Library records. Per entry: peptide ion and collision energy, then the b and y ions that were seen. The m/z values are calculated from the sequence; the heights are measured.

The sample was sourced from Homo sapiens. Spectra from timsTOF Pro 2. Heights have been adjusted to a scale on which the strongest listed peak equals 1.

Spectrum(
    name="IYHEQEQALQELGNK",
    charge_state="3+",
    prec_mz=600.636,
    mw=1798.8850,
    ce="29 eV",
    data=[
    (318.177,1.00,"y3"),
    (414.214,0.49,"b3"),
    (431.261,0.37,"y4"),
    (500.230,0.66,"b8 2+"),
    (671.315,0.55,"b5"),
    (688.362,0.61,"y6"),
    (800.357,0.48,"b6"),
    (801.446,0.85,"y7"),
    (928.416,0.63,"b7"),
    (999.453,0.23,"b8")
]
)

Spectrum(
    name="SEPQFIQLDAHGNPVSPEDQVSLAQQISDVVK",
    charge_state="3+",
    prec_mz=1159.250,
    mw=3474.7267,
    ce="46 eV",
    data=[
    (442.193,0.67,"b4"),
    (460.277,1.00,"y4"),
    (589.262,0.66,"b5"),
    (594.335,0.05,"y11 2+"),
    (660.393,0.74,"y6"),
    (702.346,0.29,"b6"),
    (788.451,0.43,"y7"),
    (817.402,0.30,"b15 2+"),
    (878.460,0.39,"y16 2+"),
    (916.510,0.26,"y8"),
    (921.976,0.53,"y17 2+"),
    (1020.036,0.57,"y19 2+"),
    (1100.631,0.11,"y10"),
    (1105.569,0.57,"y21 2+"),
    (1145.043,0.43,"b21 2+"),
    (1187.663,0.30,"y11"),
    (1286.731,0.13,"y12"),
    (1444.243,0.45,"y27 2+"),
    (1633.797,0.13,"b15")
]
)

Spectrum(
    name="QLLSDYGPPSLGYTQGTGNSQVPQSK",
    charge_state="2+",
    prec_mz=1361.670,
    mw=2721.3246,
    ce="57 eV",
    data=[
    (459.256,0.35,"y4"),
    (558.325,0.63,"y5"),
    (720.356,0.60,"b6"),
    (777.378,1.00,"b7"),
    (887.458,0.39,"y8"),
    (944.480,0.37,"y9"),
    (1551.740,0.42,"y15")
]
)